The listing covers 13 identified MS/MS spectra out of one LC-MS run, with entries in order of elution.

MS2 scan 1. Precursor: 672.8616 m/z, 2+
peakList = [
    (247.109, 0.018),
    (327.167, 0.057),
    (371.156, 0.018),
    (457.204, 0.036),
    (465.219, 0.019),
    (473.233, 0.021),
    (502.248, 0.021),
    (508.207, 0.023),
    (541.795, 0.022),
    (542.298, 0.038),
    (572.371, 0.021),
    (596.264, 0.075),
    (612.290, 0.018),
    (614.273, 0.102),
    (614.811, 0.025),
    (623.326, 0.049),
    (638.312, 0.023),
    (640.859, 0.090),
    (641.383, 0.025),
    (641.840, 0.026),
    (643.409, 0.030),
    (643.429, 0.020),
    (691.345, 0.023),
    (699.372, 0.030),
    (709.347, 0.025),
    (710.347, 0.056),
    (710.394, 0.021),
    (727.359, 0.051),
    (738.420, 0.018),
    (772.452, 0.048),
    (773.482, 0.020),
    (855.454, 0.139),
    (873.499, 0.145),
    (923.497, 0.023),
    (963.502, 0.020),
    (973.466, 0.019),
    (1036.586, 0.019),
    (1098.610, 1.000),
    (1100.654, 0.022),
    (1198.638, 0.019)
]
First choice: VM(ox)PQTEASIKPK
How sure: confident, 99%
Close rivals: nothing close
PTMs: oxidation on M2
Calculated monoisotopic mass: 1343.7119 Da
Measured neutral mass: 1343.709 Da
What each peak is: b2 247.11, internal PQT 327.17, y5 572.37, internal PQTEAS 614.27, y11-NH3(2+) 614.81, y11(2+) 623.33, b6-CH4SO 638.31, p-CH4SO(2+) 640.86, y6 643.41, b7-CH4SO 709.35, y7 772.45, y8 873.50, b9 973.47, y10 1098.61

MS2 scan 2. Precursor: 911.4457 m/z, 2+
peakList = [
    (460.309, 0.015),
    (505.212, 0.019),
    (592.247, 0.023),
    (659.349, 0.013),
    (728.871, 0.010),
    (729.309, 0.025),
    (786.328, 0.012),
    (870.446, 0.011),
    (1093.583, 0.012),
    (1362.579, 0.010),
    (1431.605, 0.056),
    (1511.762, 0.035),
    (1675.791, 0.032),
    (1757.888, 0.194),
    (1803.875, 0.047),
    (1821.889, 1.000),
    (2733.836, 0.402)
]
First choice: FYGHSHGGTTM(ox)AVSLLK
How sure: fairly confident, 90%
Close rivals: nothing close
PTMs: oxidation on M11
Calculated monoisotopic mass: 1820.8880 Da
Measured neutral mass: 1820.877 Da
What each peak is: y4 460.31, b4 505.21, b5 592.25, y13(2+) 659.35, b6 729.31, b7 786.33, y11 1093.58, b13 1362.58, b14-H2O 1431.61, y15 1511.76, b16 1675.79, p 1821.89

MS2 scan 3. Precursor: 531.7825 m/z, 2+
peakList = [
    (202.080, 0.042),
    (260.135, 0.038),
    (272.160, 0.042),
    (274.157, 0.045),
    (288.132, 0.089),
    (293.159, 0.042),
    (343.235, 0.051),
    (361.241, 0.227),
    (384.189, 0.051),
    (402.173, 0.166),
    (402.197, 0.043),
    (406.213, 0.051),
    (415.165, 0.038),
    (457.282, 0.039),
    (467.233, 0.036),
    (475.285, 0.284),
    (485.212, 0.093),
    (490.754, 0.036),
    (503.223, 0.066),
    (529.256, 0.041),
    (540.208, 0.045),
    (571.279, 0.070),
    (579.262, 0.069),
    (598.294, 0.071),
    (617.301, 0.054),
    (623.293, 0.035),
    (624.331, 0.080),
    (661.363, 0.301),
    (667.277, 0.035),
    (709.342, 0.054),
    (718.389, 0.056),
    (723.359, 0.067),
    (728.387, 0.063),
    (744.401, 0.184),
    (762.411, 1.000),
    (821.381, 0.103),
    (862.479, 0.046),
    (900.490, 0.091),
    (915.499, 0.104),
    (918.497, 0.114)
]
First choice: GSGVTWNTLK
How sure: confident, 99%
Close rivals: nothing close
PTMs: none
Calculated monoisotopic mass: 1061.5506 Da
Measured neutral mass: 1061.550 Da
What each peak is: b3 202.08, internal TW 288.13, y3-H2O 343.24, y3 361.24, b5-H2O 384.19, internal TWN 402.17, b5 402.20, y4 475.29, internal TWNT 503.22, y5 661.36, y6-H2O 744.40, y6 762.41, y8-H2O 900.49, y8 918.50

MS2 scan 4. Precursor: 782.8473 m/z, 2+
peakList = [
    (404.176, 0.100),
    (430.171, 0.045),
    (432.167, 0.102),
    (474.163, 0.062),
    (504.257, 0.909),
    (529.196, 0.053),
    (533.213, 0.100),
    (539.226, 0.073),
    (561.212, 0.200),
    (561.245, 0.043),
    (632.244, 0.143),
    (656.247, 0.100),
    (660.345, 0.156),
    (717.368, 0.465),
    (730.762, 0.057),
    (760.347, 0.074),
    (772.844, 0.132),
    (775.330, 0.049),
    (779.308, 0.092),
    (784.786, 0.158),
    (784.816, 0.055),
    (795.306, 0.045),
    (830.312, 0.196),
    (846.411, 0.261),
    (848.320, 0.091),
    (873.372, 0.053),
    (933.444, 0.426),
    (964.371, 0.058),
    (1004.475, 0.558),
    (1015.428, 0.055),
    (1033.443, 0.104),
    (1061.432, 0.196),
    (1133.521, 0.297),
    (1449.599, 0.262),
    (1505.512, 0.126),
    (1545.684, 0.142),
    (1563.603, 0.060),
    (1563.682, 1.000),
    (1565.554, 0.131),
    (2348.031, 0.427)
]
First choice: GMGWEASEGGVPMTR
How sure: confident, 99%
Close rivals: nothing close
PTMs: none
Calculated monoisotopic mass: 1563.6810 Da
Measured neutral mass: 1563.680 Da
What each peak is: a4 404.18, b4 432.17, y4 504.26, a5 533.21, b5 561.21, b6 632.24, y6 660.35, y7 717.37, b8-H2O 830.31, y8 846.41, b8 848.32, y9 933.44, y10 1004.48, b11 1061.43, y11 1133.52

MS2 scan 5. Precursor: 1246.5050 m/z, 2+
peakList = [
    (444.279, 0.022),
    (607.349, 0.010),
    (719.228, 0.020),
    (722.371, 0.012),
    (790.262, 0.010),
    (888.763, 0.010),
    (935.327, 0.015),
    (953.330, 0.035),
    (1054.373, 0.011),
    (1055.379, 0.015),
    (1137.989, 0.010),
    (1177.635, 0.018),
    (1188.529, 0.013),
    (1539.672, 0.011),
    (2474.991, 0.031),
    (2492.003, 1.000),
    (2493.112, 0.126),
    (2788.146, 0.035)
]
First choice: GC(cam)AEGDEAYTSYYSDTDYPVTK
How sure: fairly confident, 90%
Close rivals: nothing close
PTMs: carbamidomethylation on C2
Calculated monoisotopic mass: 2491.0009 Da
Measured neutral mass: 2490.995 Da
What each peak is: y4 444.28, y5 607.35, b7 719.23, y6 722.37, b8 790.26, b9-H2O 935.33, b9 953.33, b10 1054.37, y20(2+) 1137.99, y10 1188.53, y13 1539.67, p 2492.00

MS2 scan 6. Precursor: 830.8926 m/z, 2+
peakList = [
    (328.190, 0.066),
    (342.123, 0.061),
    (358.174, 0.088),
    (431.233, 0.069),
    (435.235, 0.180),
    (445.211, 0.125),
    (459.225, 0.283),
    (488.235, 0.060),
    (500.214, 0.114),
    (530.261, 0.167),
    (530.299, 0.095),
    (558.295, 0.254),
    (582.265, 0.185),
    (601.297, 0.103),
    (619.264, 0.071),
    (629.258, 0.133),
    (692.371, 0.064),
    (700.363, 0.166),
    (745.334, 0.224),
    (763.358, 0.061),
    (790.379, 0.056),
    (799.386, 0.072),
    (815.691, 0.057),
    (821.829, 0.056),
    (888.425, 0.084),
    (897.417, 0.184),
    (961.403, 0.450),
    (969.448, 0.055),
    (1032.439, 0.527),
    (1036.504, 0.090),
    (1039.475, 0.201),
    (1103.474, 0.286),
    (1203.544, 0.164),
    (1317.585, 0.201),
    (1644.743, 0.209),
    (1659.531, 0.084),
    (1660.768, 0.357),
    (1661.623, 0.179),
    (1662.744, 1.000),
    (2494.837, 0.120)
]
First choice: VMIDVAASEYM(ox)PYR
How sure: confident, 99%
Close rivals: nothing close
PTMs: oxidation on M11
Calculated monoisotopic mass: 1659.7637 Da
Measured neutral mass: 1659.771 Da
What each peak is: a4 431.23, y3 435.24, b4 459.23, a5 530.30, b5 558.30, y4 582.27, b7 700.36, y5 745.33, y7 961.40, y8 1032.44, y9-CH4SO 1039.48, y9 1103.47, y11 1317.59, p 1660.77

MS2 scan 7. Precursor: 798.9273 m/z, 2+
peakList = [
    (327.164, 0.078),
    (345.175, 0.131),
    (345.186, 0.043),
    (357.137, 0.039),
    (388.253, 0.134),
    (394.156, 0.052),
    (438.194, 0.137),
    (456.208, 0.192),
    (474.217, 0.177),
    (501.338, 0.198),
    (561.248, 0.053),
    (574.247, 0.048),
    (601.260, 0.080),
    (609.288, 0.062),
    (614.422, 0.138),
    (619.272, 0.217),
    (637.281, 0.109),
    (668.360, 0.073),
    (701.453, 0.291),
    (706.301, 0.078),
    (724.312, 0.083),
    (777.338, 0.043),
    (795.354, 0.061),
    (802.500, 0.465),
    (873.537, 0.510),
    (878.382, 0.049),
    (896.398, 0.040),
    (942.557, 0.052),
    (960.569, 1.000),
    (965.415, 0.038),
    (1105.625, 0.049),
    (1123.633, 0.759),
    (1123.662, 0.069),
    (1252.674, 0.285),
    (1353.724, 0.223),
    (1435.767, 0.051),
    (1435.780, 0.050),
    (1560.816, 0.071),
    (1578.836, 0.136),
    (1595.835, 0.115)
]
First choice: GSVTEYSATSILQIK
How sure: confident, 99%
Close rivals: nothing close
PTMs: none
Calculated monoisotopic mass: 1595.8407 Da
Measured neutral mass: 1595.840 Da
What each peak is: b4-H2O 327.16, b4 345.18, y3 388.25, b5-H2O 456.21, b5 474.22, y4 501.34, a6 609.29, y5 614.42, b6-H2O 619.27, b6 637.28, y12-H2O(2+) 668.36, y6 701.45, b7-H2O 706.30, b7 724.31, b8-H2O 777.34, b8 795.35, y7 802.50, y8 873.54, b9-H2O 878.38, b9 896.40, y9-H2O 942.56, y9 960.57, b10-H2O 965.42, y10-H2O 1105.63, y10 1123.63, y11 1252.67, y12 1353.72, y13-NH3 1435.77

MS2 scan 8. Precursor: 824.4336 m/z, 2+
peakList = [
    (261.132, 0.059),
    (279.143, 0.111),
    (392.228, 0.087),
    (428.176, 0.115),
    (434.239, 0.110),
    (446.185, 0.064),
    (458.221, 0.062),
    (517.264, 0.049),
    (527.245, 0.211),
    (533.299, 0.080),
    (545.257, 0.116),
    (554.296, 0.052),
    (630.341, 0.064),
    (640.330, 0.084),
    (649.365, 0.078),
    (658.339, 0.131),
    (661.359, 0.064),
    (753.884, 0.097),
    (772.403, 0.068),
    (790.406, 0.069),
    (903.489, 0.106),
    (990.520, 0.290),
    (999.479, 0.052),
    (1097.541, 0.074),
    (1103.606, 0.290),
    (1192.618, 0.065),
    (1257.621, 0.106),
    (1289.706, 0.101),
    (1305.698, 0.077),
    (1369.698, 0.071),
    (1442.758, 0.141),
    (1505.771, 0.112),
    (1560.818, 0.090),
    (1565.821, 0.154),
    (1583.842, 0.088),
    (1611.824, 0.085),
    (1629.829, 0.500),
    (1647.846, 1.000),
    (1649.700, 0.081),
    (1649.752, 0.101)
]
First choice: SPSSSVLSLEQVTWK
How sure: confident, 99%
Close rivals: nothing close
PTMs: none
Calculated monoisotopic mass: 1646.8516 Da
Measured neutral mass: 1646.853 Da
What each peak is: b5-H2O 428.18, y3 434.24, b5 446.19, internal SLEQ 458.22, b6-H2O 527.25, b6 545.26, a7 630.34, b7-H2O 640.33, b7 658.34, y5 661.36, y6-H2O 772.40, y6 790.41, y7 903.49, y8 990.52, b11-H2O 1097.54, y9 1103.61, y11 1289.71, y14 1560.82, p 1647.85

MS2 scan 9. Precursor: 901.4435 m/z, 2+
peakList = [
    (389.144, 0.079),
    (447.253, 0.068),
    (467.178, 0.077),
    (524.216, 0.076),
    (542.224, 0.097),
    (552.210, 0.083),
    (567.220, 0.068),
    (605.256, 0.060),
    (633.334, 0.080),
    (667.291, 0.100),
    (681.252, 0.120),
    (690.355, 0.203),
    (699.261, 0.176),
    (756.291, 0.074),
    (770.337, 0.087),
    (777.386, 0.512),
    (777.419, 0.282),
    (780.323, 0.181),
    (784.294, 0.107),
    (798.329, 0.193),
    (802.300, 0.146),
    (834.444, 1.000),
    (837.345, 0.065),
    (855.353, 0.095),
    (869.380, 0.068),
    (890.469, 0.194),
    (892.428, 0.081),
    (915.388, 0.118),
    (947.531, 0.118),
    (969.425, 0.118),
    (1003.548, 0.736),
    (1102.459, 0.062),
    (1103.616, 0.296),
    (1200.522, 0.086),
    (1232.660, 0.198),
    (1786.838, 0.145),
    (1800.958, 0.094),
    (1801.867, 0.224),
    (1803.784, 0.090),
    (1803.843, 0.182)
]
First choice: MTSSYEVGIGPFGSITR
How sure: fairly confident, 90%
Close rivals: nothing close
PTMs: none
Calculated monoisotopic mass: 1800.8716 Da
Measured neutral mass: 1800.872 Da
What each peak is: b4-H2O 389.14, internal SSYE 467.18, b5-H2O 552.21, b6-H2O 681.25, b6 699.26, a7 770.34, y7 777.42, b7-H2O 780.32, b7 798.33, y8 834.44, b8-H2O 837.35, b8 855.35, p-H2O(2+) 892.43, y9 947.53, y11 1103.62, y12 1232.66, p 1801.87

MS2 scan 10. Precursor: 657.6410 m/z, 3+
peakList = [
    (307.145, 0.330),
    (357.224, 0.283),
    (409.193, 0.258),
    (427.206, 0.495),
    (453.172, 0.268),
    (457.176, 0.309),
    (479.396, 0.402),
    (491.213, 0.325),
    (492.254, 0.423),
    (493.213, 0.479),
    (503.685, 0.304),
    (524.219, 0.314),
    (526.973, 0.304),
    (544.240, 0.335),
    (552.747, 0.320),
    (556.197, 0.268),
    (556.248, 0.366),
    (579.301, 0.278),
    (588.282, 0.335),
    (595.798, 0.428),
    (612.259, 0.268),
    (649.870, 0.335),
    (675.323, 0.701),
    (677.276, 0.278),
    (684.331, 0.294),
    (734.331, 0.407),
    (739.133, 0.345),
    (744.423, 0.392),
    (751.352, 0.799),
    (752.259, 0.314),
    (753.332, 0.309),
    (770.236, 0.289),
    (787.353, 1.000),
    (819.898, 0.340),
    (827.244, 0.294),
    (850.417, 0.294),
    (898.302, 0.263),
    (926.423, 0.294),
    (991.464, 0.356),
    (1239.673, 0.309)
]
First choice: ADFKVDENTTVQVDMMK
How sure: fairly confident, 90%
Close rivals: nothing close
PTMs: none
Calculated monoisotopic mass: 1969.9125 Da
Measured neutral mass: 1969.901 Da
What each peak is: y3 409.19, y4 524.22, b10-NH3(2+) 552.75, y6-NH3 734.33, y6 751.35, b7-H2O 787.35, y7 850.42

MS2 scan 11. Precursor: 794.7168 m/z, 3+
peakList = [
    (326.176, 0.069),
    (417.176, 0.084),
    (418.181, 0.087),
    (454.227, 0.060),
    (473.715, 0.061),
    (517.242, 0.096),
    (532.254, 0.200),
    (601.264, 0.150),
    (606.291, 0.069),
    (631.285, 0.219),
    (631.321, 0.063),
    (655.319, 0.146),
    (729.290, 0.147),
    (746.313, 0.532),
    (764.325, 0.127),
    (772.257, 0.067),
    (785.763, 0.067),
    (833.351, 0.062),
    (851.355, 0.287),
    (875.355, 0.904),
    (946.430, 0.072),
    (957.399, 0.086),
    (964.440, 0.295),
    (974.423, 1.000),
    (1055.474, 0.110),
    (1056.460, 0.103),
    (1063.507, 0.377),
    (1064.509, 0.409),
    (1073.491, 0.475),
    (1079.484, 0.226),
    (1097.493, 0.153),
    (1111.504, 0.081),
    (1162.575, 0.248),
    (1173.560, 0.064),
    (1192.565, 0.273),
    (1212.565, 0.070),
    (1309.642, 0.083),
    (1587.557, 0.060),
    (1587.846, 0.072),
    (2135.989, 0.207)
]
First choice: LVPFDQM(ox)YSLVVVEDNNNNR
How sure: fairly confident, 90%
Close rivals: nothing close
PTMs: oxidation on M7
Calculated monoisotopic mass: 2381.1322 Da
Measured neutral mass: 2381.129 Da
What each peak is: y4 517.24, y5 631.29, y6-NH3 729.29, y6 746.31, y7 875.36, y8-NH3 957.40, y8 974.42, y9-H2O 1055.47, y9-NH3 1056.46, y9 1073.49, b9-H2O 1079.48, b9 1097.49, b10-H2O 1192.57, b11 1309.64

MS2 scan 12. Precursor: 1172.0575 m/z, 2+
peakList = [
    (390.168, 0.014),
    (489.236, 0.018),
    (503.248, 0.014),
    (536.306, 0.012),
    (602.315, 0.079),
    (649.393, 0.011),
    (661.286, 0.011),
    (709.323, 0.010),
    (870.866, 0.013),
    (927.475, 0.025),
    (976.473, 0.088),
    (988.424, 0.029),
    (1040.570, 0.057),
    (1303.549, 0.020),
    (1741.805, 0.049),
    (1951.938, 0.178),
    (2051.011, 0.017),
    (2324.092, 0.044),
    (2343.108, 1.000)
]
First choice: YEVPIPLDLPAM(ox)PETEENNR
How sure: fairly confident, 90%
Close rivals: nothing close
PTMs: oxidation on M12
Calculated monoisotopic mass: 2342.1100 Da
Measured neutral mass: 2342.100 Da
What each peak is: b4 489.24, internal PIPLD 536.31, b5 602.32, internal PIPLDL 649.39, y5 661.29, b8 927.48, y17(2+) 976.47, y8 988.42, b9 1040.57, y11 1303.55, y15 1741.81, y17 1951.94, y18 2051.01, p 2343.11

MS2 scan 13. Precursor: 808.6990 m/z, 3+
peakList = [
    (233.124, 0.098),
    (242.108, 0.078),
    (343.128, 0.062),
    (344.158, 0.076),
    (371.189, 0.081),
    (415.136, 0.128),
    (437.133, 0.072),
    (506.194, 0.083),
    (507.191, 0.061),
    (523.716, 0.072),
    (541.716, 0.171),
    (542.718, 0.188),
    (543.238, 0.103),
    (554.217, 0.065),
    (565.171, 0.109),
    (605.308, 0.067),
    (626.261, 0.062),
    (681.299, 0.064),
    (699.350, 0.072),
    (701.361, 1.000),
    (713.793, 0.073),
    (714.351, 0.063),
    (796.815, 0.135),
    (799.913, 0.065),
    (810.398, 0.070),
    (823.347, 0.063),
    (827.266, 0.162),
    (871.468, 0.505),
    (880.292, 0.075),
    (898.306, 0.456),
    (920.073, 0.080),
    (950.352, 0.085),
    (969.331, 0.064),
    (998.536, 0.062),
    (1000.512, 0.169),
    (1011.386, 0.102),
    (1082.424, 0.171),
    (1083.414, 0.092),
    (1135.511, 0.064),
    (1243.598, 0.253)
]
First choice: C(cam)AGM(ox)EFDAIAVNEEGIPYFFK
How sure: fairly confident, 90%
Close rivals: nothing close
PTMs: carbamidomethylation on C1 and oxidation on M4
Calculated monoisotopic mass: 2423.0814 Da
Measured neutral mass: 2423.075 Da
What each peak is: internal DAIA 371.19, b5 565.17, y5 701.36, b7 827.27, y7 871.47, b8-H2O 880.29, b8 898.31, y8 1000.51, b9 1011.39, b10 1082.42, y10 1243.60

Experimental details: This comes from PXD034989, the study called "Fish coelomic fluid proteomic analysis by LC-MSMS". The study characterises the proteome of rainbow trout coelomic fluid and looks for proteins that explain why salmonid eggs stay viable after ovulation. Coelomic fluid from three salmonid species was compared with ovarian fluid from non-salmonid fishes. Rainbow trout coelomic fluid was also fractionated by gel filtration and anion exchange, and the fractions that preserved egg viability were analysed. Protease for the digest: trypsin. Recorded on timsTOF Pro.